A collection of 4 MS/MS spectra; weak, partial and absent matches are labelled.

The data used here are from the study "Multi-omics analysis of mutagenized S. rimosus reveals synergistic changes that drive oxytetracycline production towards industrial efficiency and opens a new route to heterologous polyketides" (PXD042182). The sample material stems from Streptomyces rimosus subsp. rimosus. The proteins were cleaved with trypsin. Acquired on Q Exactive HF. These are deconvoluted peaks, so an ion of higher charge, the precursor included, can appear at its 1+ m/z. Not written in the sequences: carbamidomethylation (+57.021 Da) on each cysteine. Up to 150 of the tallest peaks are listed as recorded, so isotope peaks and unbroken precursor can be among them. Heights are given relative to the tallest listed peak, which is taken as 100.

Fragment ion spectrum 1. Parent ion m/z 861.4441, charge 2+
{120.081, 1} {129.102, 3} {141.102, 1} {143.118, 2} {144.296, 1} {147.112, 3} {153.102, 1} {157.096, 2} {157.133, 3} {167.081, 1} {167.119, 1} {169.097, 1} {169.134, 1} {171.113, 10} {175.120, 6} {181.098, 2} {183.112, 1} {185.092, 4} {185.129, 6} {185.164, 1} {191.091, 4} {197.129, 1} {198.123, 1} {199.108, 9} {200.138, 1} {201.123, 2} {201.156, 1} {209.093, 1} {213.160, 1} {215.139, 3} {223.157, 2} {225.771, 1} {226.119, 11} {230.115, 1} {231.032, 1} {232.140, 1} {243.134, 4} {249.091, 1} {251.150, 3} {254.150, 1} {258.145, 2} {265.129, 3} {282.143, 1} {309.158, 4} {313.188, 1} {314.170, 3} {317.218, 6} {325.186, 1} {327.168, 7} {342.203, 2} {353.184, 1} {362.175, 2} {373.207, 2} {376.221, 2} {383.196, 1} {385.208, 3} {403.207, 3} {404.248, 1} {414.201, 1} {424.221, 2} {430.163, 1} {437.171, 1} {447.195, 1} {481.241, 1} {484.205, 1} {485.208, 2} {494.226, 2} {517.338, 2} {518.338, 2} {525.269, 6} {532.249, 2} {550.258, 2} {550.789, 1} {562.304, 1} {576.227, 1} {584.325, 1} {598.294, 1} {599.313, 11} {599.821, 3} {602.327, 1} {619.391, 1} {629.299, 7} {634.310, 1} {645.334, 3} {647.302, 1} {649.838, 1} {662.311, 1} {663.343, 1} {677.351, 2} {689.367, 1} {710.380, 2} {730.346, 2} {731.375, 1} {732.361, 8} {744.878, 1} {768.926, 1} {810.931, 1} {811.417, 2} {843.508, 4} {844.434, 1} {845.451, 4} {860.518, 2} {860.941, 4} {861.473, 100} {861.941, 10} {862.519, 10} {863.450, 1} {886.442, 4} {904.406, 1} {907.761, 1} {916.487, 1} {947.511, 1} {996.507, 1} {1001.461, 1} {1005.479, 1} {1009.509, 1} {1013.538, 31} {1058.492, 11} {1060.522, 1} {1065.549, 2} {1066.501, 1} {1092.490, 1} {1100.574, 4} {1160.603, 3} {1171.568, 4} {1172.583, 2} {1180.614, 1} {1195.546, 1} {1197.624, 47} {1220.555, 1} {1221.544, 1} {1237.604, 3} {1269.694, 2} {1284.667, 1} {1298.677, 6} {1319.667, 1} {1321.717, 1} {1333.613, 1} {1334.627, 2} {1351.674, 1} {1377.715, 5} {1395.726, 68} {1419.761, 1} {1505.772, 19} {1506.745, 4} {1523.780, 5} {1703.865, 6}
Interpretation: ALEAVGDTTSVSVDGTAK with an M+1 precursor (toss-up, 50%)
Identified fragments: 147.112: y1 | 376.221: y4 | 677.351: y7 | 863.450: y9 | 1065.549: y11 | 1237.604: y13 | 185.129: b2 | 314.170: b3 | 385.208: b4 | 129.102: y1-H2O | 201.123: y2-NH3 | 845.451: y9-H2O | 1220.555: y13-NH3 | 167.119: b2-H2O | 157.133: a2 | 860.941: precursor²⁺

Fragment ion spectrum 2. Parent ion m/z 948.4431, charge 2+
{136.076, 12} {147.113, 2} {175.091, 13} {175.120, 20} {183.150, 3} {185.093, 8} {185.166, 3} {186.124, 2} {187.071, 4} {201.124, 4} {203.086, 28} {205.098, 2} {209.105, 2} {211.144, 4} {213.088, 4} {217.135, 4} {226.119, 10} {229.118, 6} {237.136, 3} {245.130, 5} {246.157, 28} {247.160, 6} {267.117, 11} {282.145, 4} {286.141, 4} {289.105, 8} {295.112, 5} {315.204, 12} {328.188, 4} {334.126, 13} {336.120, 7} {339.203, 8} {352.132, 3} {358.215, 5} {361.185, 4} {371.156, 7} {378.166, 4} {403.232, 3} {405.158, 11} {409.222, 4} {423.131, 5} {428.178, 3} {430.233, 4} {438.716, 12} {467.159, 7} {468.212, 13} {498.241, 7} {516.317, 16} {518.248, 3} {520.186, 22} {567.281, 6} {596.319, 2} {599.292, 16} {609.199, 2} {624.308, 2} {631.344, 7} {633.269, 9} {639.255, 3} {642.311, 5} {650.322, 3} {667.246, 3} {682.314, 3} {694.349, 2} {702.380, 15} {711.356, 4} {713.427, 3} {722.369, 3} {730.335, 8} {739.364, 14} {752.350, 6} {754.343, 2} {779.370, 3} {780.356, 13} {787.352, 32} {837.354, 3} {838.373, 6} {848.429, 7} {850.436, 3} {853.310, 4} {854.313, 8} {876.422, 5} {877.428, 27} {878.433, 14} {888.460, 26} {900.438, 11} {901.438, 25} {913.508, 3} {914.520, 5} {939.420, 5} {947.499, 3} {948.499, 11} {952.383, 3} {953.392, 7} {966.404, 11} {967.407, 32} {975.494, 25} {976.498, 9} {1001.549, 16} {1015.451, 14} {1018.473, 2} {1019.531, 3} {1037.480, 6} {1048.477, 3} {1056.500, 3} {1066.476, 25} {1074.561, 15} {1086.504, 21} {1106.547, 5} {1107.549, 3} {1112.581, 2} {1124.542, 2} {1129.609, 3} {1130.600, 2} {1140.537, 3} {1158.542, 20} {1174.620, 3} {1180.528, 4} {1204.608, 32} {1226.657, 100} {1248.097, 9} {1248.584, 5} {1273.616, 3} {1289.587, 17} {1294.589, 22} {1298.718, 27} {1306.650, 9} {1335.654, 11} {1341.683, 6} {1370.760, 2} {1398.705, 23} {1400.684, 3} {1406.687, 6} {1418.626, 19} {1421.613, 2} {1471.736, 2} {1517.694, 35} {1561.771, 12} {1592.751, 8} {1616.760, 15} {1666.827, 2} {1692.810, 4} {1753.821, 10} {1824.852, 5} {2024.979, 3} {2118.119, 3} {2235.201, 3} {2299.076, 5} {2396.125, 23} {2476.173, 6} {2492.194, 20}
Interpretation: AMMYGDPQLWADLLDR with an M+1 precursor (near certain, 99%)
Bonds covered: 13 of 15
Species: Streptomyces rimosus
Identified fragments: 175.120: y1 | 403.232: y3 | 516.317: y4 | 631.344: y5 | 702.380: y6 | 888.460: y7 | 1001.549: y8 | 1129.609: y9 | 1226.657: y10 | 1341.683: y11 | 1398.705: y12 | 1561.771: y13 | 1692.810: y14 | 203.086: b2 | 334.126: b3 | 1112.581: y9-NH3 | 175.091: a2 | 336.120: internal YGD | 339.203: internal PQL | 352.132: internal MYG | 467.159: internal MYGD | 596.319: internal PQLWA | 136.076: immonium Y

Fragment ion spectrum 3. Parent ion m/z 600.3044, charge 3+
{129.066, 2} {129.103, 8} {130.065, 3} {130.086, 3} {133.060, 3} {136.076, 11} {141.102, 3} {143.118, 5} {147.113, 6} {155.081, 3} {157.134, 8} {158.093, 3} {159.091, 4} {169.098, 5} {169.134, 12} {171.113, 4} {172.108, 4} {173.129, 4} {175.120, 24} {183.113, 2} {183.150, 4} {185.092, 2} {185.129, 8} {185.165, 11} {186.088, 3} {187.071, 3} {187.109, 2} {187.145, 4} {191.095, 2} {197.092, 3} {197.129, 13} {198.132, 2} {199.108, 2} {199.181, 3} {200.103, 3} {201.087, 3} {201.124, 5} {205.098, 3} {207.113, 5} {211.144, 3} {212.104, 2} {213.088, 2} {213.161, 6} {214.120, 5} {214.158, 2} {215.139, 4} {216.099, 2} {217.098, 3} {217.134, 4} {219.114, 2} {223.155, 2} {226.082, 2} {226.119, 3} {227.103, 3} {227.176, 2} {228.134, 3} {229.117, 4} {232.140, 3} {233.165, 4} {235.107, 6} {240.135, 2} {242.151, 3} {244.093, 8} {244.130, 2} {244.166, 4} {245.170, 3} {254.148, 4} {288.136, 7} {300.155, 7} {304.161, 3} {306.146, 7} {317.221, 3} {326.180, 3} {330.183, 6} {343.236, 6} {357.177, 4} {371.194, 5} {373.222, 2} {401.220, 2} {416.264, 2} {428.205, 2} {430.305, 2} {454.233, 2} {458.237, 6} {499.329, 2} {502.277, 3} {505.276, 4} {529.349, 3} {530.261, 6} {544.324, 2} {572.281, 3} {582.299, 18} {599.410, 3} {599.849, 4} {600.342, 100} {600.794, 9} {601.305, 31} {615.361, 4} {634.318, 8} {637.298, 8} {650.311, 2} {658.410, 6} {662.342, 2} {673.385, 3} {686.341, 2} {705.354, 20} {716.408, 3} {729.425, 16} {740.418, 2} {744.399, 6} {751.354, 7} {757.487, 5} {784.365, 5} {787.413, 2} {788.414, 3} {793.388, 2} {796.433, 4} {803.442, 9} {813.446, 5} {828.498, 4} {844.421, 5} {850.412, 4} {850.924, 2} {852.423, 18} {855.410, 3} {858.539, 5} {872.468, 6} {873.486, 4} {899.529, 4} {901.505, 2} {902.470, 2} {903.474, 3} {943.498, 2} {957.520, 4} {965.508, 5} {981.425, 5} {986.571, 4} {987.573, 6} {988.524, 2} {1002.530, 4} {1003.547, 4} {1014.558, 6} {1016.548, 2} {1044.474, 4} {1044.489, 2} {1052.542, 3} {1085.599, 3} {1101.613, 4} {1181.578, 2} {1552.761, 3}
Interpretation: HEEVAAFAAGAEAQIAGR with an M+1 precursor (likely, 65%)
Identified fragments: 175.120: y1 | 232.140: y2 | 416.264: y4 | 544.324: y5 | 615.361: y6 | 744.399: y7 | 872.468: y9 | 943.498: y10 | 637.298: b6 | 784.365: b7 | 855.410: b8 | 428.205: b8²⁺ | 158.093: y1-NH3

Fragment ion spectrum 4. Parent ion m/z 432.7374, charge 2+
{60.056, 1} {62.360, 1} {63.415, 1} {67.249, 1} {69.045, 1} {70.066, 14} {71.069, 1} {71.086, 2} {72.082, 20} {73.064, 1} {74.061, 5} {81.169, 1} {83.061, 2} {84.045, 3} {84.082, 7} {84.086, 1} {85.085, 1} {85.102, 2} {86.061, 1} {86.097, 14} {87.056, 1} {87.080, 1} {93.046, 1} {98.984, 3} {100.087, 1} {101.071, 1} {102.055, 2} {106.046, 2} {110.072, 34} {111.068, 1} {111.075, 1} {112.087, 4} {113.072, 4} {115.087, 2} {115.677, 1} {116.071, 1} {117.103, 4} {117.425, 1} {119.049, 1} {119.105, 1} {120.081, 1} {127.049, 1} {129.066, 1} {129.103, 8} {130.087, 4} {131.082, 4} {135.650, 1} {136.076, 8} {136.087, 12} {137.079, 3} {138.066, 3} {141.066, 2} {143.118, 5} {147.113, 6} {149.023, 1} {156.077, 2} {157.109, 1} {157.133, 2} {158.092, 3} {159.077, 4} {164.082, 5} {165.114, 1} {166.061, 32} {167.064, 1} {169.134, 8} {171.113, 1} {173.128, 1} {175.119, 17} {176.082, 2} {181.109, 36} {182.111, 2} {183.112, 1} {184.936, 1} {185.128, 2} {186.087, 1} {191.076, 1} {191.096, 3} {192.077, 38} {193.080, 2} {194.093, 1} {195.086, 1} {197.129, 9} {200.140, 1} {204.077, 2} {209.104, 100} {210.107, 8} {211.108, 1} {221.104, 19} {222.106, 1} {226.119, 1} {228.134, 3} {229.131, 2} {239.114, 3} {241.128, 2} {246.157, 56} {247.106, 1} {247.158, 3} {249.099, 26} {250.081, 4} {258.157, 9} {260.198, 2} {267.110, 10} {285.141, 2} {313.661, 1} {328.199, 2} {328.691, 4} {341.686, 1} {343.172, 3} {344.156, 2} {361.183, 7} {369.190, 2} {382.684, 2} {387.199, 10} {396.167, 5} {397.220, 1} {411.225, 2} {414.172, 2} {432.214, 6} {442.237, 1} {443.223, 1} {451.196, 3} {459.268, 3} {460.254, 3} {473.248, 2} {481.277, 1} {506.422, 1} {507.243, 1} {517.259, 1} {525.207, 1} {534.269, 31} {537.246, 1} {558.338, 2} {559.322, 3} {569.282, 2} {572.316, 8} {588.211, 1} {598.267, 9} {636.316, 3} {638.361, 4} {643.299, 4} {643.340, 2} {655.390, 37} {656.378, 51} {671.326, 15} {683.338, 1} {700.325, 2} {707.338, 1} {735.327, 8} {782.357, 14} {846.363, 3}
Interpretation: AHPVVN[Deamidated]AR (near certain, 99%)
Error: -1.3 ppm
Bonds covered: 7 of 7
Species: Streptomyces rimosus
Identified fragments: 175.119: y1 | 246.157: y2 | 361.183: y3 | 460.254: y4 | 559.322: y5 | 656.378: y6 | 328.691: y6²⁺ | 397.220: y7²⁺ | 209.104: b2 | 157.109: y1-H2O | 158.092: y1-NH3 | 229.131: y2-NH3 | 343.172: y3-H2O | 344.156: y3-NH3 | 443.223: y4-NH3 | 191.096: b2-H2O | 181.109: a2 | 169.134: internal PV-CO | 197.129: internal PV | 411.225: internal PVVN[Deamidated] | 70.066: immonium P | 72.082: immonium V | 110.072: immonium H | 112.087: immonium R-NH3 | 71.069: immonium P 13C | 111.075: immonium H 13C | 182.111: a2 13C | 210.107: b2 13C | 211.108: b2 13C2 | 247.158: y2 13C